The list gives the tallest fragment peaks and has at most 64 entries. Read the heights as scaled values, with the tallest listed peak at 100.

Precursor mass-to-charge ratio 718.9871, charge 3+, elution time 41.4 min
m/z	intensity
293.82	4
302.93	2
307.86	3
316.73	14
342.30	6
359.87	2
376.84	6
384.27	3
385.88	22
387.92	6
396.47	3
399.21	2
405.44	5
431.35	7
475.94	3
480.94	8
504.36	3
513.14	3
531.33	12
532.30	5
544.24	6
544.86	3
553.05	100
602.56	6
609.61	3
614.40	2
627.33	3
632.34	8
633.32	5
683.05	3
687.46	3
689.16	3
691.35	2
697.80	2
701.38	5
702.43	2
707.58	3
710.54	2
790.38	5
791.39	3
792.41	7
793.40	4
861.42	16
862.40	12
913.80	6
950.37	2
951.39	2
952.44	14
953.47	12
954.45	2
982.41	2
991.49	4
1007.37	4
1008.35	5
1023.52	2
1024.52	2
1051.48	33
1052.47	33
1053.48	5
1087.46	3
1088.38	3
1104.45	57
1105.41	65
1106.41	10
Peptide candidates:
#1 [+229.1629]-PGFTC[+57.0215]C[+57.0215]VPGC[+57.0215]YNNSHR, probability 99%
Calculated monoisotopic mass: 2153.9396 Da
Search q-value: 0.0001
From protein: THAP domain-containing protein 11 (THAP11, Q96EK4)
Position in protein: 2-17
Annotated peaks: [(316.73, "b4++"), (384.27, "b2+"), (399.21, "y3+"), (504.36, "y8++"), (531.33, "b3+"), (532.30, "b3+ M+1"), (553.05, "y9++"), (627.33, "y5+"), (632.34, "b4+"), (790.38, "y6+"), (791.39, "y6+ M+1"), (792.41, "b5+"), (793.40, "b5+ M+1"), (950.37, "y7+"), (951.39, "y7+ M+1"), (952.44, "b6+"), (1007.37, "y8+"), (1051.48, "b7+"), (1087.46, "y9-NH3+"), (1104.45, "y9+")]

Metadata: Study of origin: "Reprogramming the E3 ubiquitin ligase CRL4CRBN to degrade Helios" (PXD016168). The biological source of the sample is Homo sapiens. Sample details: run type: fraction series; strain: Jurkat; material: cells; health: T-cell acute lymphoblastic leukemia cell line; time: 4 hours; tmt channels: vehicle (DMSO) x3, ALV1 1 µM, ALV2 1 µM; fraction: 6. Peptides were produced with trypsin as the protease. Mass spectrometer Orbitrap Fusion Lumos, fragmentation CID. Fragment tolerance: 0.5 m/z.